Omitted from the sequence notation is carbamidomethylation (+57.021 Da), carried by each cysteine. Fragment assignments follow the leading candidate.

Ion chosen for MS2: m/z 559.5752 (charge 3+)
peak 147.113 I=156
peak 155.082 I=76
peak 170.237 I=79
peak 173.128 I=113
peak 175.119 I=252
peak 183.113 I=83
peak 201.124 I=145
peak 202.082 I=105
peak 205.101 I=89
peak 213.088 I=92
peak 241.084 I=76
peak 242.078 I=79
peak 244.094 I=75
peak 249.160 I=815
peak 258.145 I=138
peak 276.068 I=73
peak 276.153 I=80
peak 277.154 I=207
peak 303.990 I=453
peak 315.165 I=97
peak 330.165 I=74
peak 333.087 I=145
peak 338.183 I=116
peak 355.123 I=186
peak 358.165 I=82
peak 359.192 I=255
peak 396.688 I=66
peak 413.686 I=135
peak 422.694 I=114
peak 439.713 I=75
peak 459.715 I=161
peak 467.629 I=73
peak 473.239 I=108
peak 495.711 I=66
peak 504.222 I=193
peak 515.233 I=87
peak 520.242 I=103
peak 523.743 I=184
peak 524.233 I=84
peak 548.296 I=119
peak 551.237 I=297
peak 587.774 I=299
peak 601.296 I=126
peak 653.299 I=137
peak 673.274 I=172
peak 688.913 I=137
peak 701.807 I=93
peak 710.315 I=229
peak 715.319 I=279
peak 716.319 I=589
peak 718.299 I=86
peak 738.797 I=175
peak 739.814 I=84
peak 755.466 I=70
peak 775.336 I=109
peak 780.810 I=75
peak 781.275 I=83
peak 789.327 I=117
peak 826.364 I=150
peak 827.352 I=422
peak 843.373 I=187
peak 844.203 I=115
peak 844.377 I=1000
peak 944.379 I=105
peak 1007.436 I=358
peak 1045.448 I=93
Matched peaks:
147.113 y1
173.128 a2
183.113 b2-H2O
201.124 b2
258.145 y2-H2O
276.153 y2
673.274 y12^2
715.319 b7-H2O
738.797 y13^2
780.810 y14-NH3^2
789.327 y14^2
944.379 y8
1045.448 y9
Rank 1: VTMNGETTHGDEEEK
Estimated confidence: 99%
Molecular formula: C66H105N19O30S | Calculated mass: 1675.6995 Da | Precursor mass error: +2.5 ppm | Explained intensity: 15% | Cleavages seen: 7 of 14 | Protein: LIM and calponin homology domains 1 (LIMCH1, A0A3Q1MRR5)

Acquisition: The sample derives from Bos taurus. Experimental condition: material: testes parenchyma. The proteins were cleaved with trypsin. Which instrument and fragmentation? Q Exactive and HCD.